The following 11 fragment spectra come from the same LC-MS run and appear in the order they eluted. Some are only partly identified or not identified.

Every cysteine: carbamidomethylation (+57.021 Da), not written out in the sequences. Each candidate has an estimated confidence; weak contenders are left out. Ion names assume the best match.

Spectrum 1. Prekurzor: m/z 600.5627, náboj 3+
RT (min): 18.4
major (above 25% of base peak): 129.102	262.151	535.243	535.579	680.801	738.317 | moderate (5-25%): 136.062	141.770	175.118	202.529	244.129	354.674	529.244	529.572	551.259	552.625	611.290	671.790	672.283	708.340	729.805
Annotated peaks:
175.12 → y1
262.15 → y2
611.29 → y5
708.34 → y6
354.67 → y6 2+
244.13 → b2
First choice: KDS(+79.97)S(+79.97)DRENPPHDSR
Estimated confidence: fairly high, 90%
Not ruled out: none close

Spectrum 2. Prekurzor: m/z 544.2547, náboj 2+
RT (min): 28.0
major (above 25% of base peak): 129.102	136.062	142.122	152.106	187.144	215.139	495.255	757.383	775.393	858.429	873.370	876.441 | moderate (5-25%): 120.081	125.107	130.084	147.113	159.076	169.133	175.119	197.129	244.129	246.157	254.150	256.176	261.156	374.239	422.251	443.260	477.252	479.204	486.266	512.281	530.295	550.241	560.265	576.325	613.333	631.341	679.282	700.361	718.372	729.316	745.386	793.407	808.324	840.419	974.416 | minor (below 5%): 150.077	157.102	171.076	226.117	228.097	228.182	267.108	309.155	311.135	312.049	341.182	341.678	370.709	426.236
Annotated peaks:
147.11 → y1
261.16 → y2
374.24 → y3
729.32 → y6
873.37 → y8
974.42 → y9
215.14 → b2
129.10 → y1-H2O
244.13 → y2-NH3
443.26 → y4-H3PO4
530.30 → y5-H3PO4
631.34 → y6-H3PO4
718.37 → y7-H3PO4
775.39 → y8-H3PO4
876.44 → y9-H3PO4
197.13 → b2-H2O
254.15 → b3-H2O
341.18 → b4-H2O
187.14 → a2
159.08 → internal TG
First choice: LTGSTSS(+79.97)LNK
Estimated confidence: fairly high, 90%
Not ruled out: LTGSTS(+79.97)SLNK (very low, 10%)
Same sequence; the site is what is uncertain.

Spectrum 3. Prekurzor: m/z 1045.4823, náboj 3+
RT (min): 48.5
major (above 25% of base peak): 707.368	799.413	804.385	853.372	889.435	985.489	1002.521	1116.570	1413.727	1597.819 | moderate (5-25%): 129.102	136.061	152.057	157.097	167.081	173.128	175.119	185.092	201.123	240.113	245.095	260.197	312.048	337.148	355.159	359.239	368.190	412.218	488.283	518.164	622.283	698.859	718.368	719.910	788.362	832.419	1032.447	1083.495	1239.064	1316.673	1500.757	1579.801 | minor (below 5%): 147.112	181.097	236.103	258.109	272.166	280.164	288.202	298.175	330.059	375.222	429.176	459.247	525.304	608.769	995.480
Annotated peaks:
175.12 → y1
288.20 → y2
359.24 → y3
488.28 → y4
718.37 → y6
832.42 → y7
889.44 → y8
1002.52 → y9
1116.57 → y10
1316.67 → y12
1413.73 → y13
707.37 → y13 2+
1500.76 → y14
1597.82 → y15
799.41 → y15 2+
985.49 → y19 2+
258.11 → b2
698.86 → y13-NH3 2+
1579.80 → y15-H2O
368.19 → b3-H2O
185.09 → b3-NH3 2+
173.13 → internal SL-CO
201.12 → internal SL
245.10 → internal PM(+15.99)
280.16 → internal PSL-H2O
298.18 → internal PSL
412.22 → internal PSLN
429.18 → internal PSPM(+15.99)
525.30 → internal PSLNL
First choice: QEKPSS(+79.97)PSPM(+15.99)PSSTPSPSLNLGNTEEAIR
Estimated confidence: low, 50%
Not ruled out: QEKPSSPS(+79.97)PM(+15.99)PSSTPSPSLNLGNTEEAIR (very low, 35%); QEKPS(+79.97)SPSPM(+15.99)PSSTPSPSLNLGNTEEAIR (very low, 10%)
Same sequence; the site is what is uncertain.

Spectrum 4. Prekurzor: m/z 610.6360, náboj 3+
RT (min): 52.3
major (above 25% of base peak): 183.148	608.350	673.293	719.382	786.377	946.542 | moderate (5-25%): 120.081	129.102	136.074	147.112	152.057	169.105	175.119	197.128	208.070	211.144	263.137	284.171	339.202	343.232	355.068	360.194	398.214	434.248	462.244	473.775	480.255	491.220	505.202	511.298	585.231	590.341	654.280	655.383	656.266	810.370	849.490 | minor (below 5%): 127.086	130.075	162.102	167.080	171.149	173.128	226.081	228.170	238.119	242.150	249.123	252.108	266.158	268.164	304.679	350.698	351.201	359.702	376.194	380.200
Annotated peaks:
147.11 → y1
284.17 → y2
398.21 → y4
511.30 → y5
608.35 → y6
304.68 → y6 2+
849.49 → y8
946.54 → y9
473.78 → y9 2+
129.10 → y1-H2O
266.16 → y2-H2O
719.38 → y7-NH3
360.19 → y7-NH3 2+
505.20 → b5-H3PO4
673.29 → b7-H3PO4
786.38 → b8-H3PO4
183.15 → internal LP-CO
211.14 → internal LP
242.15 → internal LQ
252.11 → internal GGH
268.16 → internal PLG
339.20 → internal PLQ
462.24 → internal PLGGH
136.07 → immonium Y
First choice: QGSYS(+79.97)PALPLQPLGGHK
Estimated confidence: fairly high, 85%
Not ruled out: QGS(+79.97)YSPALPLQPLGGHK (very low, 15%)
Same sequence; the site is what is uncertain.

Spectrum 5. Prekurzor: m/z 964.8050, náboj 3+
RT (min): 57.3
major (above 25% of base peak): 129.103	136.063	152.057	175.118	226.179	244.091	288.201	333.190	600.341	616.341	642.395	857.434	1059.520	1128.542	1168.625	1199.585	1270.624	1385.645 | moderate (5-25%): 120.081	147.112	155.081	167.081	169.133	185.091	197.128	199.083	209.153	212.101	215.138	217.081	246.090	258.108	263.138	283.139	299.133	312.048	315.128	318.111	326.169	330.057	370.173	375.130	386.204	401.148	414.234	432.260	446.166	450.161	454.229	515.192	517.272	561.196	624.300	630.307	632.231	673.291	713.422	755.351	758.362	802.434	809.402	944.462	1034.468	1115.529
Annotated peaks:
147.11 → y1
333.19 → y2
432.26 → y3
642.40 → y5
809.40 → y6
414.23 → b4
630.31 → b6
758.36 → b7
857.43 → b8
944.46 → b9
1115.53 → b11
129.10 → y1-H2O
1034.47 → y8-H2O
1168.63 → y10-H3PO4
1059.52 → y19-NH3 2+
755.35 → b15-H2O 2+
326.17 → internal PVE
First choice: KADVSEQVSNGPVESVTLENS(+79.97)PLVWK
Estimated confidence: fairly high, 90%
Not ruled out: none close

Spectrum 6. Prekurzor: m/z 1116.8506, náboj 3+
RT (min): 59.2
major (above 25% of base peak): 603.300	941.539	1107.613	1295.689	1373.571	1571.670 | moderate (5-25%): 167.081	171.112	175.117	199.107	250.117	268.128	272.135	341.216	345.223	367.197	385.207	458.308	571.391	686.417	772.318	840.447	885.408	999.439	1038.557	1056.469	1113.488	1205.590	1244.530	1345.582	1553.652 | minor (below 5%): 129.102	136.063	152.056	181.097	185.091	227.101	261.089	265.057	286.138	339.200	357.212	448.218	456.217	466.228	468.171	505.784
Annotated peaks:
175.12 → y1
345.22 → y3
458.31 → y4
571.39 → y5
686.42 → y6
941.54 → y9
1205.59 → y11
603.30 → y11 2+
272.14 → b2
456.22 → b4
772.32 → b7
885.41 → b8
999.44 → b9
1056.47 → b10
1113.49 → b11
1244.53 → b12
1373.57 → b13
1571.67 → b15
505.78 → y10-H3PO4 2+
1107.61 → y11-H3PO4
1295.69 → y13-H3PO4
840.45 → y17-H3PO4 2+
1553.65 → b15-H2O
1345.58 → a13
167.08 → internal PS-H2O
171.11 → internal LG
181.10 → internal PT-H2O
185.09 → internal PS
199.11 → internal PT
227.10 → internal EP
261.09 → internal ME
265.06 → internal PS(+79.97)
268.13 → internal TPS-H2O
286.14 → internal TPS
385.21 → internal PSTV
First choice: RDPSSNDINGGMEPTPSTVSTPS(+79.97)PSADLLGLR
Estimated confidence: high, 99%
Not ruled out: none close

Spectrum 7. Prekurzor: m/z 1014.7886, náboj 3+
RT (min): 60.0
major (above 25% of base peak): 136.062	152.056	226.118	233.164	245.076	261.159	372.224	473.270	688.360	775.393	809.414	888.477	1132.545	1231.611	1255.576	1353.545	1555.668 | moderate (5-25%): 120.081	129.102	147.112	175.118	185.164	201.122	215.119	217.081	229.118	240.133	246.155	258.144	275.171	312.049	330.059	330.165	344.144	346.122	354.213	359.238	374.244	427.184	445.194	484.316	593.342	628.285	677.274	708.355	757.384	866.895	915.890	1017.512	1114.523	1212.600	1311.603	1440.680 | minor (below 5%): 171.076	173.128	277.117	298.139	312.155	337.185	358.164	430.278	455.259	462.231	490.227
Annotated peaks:
147.11 → y1
275.17 → y2
372.22 → y3
473.27 → y4
688.36 → y6
775.39 → y7
888.48 → y8
1017.51 → y9
1132.55 → y10
1231.61 → y11
484.32 → b4
1353.55 → b11
677.27 → b11 2+
129.10 → y1-H2O
258.14 → y2-NH3
354.21 → y3-H2O
455.26 → y4-H2O
757.38 → y7-H2O
1255.58 → b11-H3PO4
628.29 → b11-H3PO4 2+
173.13 → internal LS-CO
201.12 → internal LS
217.08 → internal TD
226.12 → internal PQ
229.12 → internal EV
245.08 → internal DE
312.16 → internal DIT-H2O
330.17 → internal DIT
344.14 → internal EVD
346.12 → internal TDE
445.19 → internal DITD
First choice: IEKLS(+79.97)DDEEVDITDEVDELSSQTPQK
Estimated confidence: fairly high, 90%
Not ruled out: none close

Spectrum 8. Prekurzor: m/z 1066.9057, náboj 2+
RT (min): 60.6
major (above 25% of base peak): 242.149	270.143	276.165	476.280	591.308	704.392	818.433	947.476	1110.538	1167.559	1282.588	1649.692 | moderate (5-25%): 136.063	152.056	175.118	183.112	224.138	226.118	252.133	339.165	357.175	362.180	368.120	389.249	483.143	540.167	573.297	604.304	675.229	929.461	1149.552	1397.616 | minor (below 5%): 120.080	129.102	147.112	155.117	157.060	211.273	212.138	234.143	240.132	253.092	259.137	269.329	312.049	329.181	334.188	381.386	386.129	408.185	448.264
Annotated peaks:
175.12 → y1
276.17 → y2
389.25 → y3
476.28 → y4
591.31 → y5
704.39 → y6
818.43 → y7
947.48 → y8
1110.54 → y9
1167.56 → y10
1282.59 → y11
1397.62 → y12
368.12 → b3
259.14 → y2-NH3
573.30 → y5-H2O
929.46 → y8-H2O
1149.55 → y10-H2O
157.06 → b2-H3PO4
270.14 → b3-H3PO4
357.18 → b4-H3PO4
First choice: SS(+79.97)LSS(+79.97)NDDGYENIDSLTR
Estimated confidence: medium, 75%
Not ruled out: SSLS(+79.97)S(+79.97)NDDGYENIDSLTR (very low, 10%); S(+79.97)SLSS(+79.97)NDDGYENIDSLTR (very low, 5%); SS(+79.97)LS(+79.97)SNDDGYENIDSLTR (very low, 5%)
Same sequence; the site is what is uncertain.

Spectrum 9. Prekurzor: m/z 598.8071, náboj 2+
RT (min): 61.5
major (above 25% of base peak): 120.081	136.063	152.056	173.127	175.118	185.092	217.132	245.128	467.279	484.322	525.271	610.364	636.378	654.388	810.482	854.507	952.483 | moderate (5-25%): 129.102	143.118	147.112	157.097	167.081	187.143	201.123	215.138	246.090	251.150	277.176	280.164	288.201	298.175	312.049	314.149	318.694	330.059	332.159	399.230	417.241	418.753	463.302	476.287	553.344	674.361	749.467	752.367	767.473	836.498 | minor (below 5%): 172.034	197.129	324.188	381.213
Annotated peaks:
175.12 → y1
288.20 → y2
484.32 → y4
752.37 → y6
952.48 → y8
525.27 → y9 2+
245.13 → b2
332.16 → b3
553.34 → y5-H3PO4
277.18 → y5-H3PO4 2+
654.39 → y6-H3PO4
767.47 → y7-H3PO4
854.51 → y8-H3PO4
476.29 → y9-H3PO4 2+
314.15 → b3-H2O
217.13 → a2
157.10 → internal PS-CO
167.08 → internal PS-H2O
173.13 → internal SL-CO
185.09 → internal PS
187.14 → internal LT-CO
197.13 → internal PV
201.12 → internal SL
215.14 → internal LT
280.16 → internal PSL-H2O
298.18 → internal PSL
120.08 → immonium F
First choice: FPSLTS(+79.97)PVLR
Estimated confidence: high, 99%
Not ruled out: none close

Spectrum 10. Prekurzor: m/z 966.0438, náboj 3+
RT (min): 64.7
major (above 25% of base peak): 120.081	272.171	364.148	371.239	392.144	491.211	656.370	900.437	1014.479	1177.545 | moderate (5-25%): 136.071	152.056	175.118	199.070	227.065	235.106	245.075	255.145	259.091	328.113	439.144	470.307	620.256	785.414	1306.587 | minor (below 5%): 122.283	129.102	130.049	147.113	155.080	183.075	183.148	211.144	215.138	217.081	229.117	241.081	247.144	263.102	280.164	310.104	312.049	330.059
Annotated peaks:
175.12 → y1
272.17 → y2
371.24 → y3
470.31 → y4
656.37 → y6
785.41 → y7
900.44 → y8
1014.48 → y9
1177.55 → y10
1306.59 → y11
130.05 → b1
245.08 → b2
392.14 → b3
491.21 → b4
620.26 → b5
255.15 → y2-NH3
227.07 → b2-H2O
217.08 → a2
364.15 → a3
229.12 → internal VE
235.11 → internal DF-CO
241.08 → internal EE-H2O
247.14 → internal FV
259.09 → internal EE
263.10 → internal DF
120.08 → immonium F
First choice: (+42.01)-SDFVESEAEES(+79.97)EEEYNDEGEVVPR
Estimated confidence: medium, 80%
Not ruled out: (+42.01)-SDFVES(+79.97)EAEESEEEYNDEGEVVPR (very low, 20%)
Same sequence; the site is what is uncertain.

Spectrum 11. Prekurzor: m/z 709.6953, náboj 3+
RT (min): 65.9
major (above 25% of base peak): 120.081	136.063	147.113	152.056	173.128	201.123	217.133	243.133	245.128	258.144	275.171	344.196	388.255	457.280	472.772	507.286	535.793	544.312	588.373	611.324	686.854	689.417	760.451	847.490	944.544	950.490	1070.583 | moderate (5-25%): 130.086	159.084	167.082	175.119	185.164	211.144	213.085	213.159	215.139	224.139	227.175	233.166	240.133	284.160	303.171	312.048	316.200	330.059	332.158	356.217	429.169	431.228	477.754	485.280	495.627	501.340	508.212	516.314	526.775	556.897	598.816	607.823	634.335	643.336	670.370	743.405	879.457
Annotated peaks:
147.11 → y1
275.17 → y2
388.26 → y3
501.34 → y4
588.37 → y5
689.42 → y6
760.45 → y7
847.49 → y8
944.54 → y9
472.77 → y9 2+
201.12 → b2
544.31 → b5
130.09 → y1-NH3
258.14 → y2-NH3
507.29 → y10-H3PO4 2+
1070.58 → y11-H3PO4
535.79 → y11-H3PO4 2+
607.82 → y13-H3PO4 2+
643.34 → y14-H3PO4 2+
686.85 → y15-H3PO4 2+
743.41 → y16-H3PO4 2+
173.13 → a2
185.16 → internal VL-CO
213.16 → internal VL
217.13 → internal PF-CO
227.18 → internal IL
245.13 → internal PF
332.16 → internal SPF
344.20 → internal PFV
431.23 → internal SPFV
457.28 → internal PFVL
120.08 → immonium F
First choice: LSPFVLSAGSGS(+79.97)PSATSILQK
Estimated confidence: fairly high, 95%
Not ruled out: none close
Likely interfering peptide: LELLAAYEEVIR/2 at m/z 709.90, with y1 175.12, b2 243.13, b3 356.22, y4 516.31, y7 879.46, y8 950.49

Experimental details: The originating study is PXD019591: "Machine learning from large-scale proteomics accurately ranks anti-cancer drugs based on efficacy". Sample origin: Homo sapiens. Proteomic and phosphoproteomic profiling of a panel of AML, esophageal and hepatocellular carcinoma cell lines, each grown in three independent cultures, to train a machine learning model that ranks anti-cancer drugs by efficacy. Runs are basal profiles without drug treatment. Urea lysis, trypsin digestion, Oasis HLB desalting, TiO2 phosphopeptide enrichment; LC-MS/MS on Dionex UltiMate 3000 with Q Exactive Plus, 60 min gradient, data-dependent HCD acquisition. Recorded for this sample: material: cancer cell line. Proteolysis: trypsin. Data acquired on Q Exactive Plus.